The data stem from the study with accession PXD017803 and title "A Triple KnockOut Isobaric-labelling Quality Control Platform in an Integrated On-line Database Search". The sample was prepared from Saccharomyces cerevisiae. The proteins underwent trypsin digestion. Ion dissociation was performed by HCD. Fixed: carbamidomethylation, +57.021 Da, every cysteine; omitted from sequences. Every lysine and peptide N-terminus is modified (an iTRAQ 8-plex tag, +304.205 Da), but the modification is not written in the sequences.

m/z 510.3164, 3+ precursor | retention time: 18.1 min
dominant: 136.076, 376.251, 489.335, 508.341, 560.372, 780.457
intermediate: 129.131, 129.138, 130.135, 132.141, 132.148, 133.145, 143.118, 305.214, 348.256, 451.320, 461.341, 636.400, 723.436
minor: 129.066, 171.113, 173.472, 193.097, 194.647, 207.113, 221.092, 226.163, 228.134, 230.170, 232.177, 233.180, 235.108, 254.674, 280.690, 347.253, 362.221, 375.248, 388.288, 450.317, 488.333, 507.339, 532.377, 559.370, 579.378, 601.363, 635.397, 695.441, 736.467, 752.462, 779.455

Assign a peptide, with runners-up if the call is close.
AIAYGLGAGK - firm

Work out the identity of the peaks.
int GA 129.066
immonium Y 136.076
int GL-CO 143.118
int GL 171.113
int YG-CO 193.097
int AY-CO 207.113
int YG 221.092
y1++ 226.163
int GLG 228.134
int AY 235.108
y2++ 254.674
intact tag 305.214
a1 348.256
y5++ 375.248
b1 376.251
y1 451.320
a2 461.341
b2 489.335
y2 508.341
a3 532.377
b3 560.372
y3 579.378
y4 636.400
a4 695.441
b4 723.436
a5 752.462
b5 780.457

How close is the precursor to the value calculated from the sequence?
The calculated m/z equals 510.3151; accordingly, the error equals +2.6 ppm.